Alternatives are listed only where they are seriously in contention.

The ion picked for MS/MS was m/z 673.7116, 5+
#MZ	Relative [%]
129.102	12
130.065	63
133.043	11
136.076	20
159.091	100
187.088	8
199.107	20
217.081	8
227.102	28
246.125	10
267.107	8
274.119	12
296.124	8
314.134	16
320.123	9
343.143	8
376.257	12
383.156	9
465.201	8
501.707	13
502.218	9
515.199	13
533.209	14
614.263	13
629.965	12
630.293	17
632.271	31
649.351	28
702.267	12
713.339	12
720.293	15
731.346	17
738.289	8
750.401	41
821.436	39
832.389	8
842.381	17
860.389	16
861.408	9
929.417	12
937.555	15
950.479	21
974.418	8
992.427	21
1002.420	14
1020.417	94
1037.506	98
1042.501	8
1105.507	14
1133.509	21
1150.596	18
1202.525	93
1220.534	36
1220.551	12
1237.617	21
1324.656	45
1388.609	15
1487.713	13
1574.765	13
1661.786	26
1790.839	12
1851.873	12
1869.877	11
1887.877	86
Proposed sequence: EHEHVVEC[Carbamidomethyl]ISWAPESSYSSISEATGSETKK
Assignment confidence: high, 99%
Precursor error: +0.4 ppm
Explained intensity: 85%
Cleavages seen: 22 of 29
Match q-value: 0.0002
Neutral mass: 3363.522 Da
Order not shown by the fragments: E1-H2, E3-H4, W11-A12, G25-E27, T28-K30
Assigned peaks:
y1-H2O	129.102
C(cam) immonium	133.043
Y immonium	136.076
W immonium	159.091
PE-CO internal	199.107
ES internal	217.081
PE internal	227.102
C[Carbamidomethyl]I-CO internal	246.125
b2	267.107
C[Carbamidomethyl]I internal	274.119
PES-H2O internal	296.124
PES internal	314.134
y3	376.257
b8-H2O^2	501.707
b4-H2O	515.199
b4	533.209
b5-H2O	614.263
y18^3	629.965
y18^3+i	630.293
b5	632.271
y6	649.351
b6-H2O	713.339
b6	731.346
y7	750.401
y8	821.436
a7	832.389
b7-H2O	842.381
b7	860.389
y9	950.479
a8	992.427
b8-H2O	1002.420
b8	1020.417
y10	1037.506
a9	1105.507
b9	1133.509
y11	1150.596
b10-H2O	1202.525
b10	1220.534
y12	1237.617
y13	1324.656
b11-H2O	1388.609
y14	1487.713
y15	1574.765
y16	1661.786
y17	1790.839
y18-H2O	1869.877
y18	1887.877

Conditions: The digesting enzyme was trypsin. The data come from Orbitrap Fusion Lumos.